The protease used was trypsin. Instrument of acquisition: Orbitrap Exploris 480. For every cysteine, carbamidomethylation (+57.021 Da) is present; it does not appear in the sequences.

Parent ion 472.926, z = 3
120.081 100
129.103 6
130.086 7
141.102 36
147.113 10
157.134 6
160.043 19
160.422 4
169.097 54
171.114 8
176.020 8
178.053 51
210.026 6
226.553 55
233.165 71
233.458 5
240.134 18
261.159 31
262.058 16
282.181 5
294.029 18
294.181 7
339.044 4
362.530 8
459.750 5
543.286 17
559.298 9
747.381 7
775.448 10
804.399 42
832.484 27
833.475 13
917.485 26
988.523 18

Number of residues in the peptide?
A total of 14 residues.

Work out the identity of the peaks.
147.113 -> y1, 294.181 -> y2, 559.298 -> y5, 747.381 -> y7, 804.399 -> y8, 917.485 -> y9, 988.523 -> y10, 543.286 -> y11^2+, 362.530 -> y11^3+, 261.159 -> b2, 129.103 -> y1-H2O, 130.086 -> y1-NH3, 233.165 -> a2, 141.102 -> internal AP-CO, 169.097 -> internal AP, 171.114 -> internal IG, 240.134 -> internal APA, 282.181 -> internal LAP, 120.081 -> imm F

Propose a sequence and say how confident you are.
FLAPAIGTSHGAFK (high, 99%)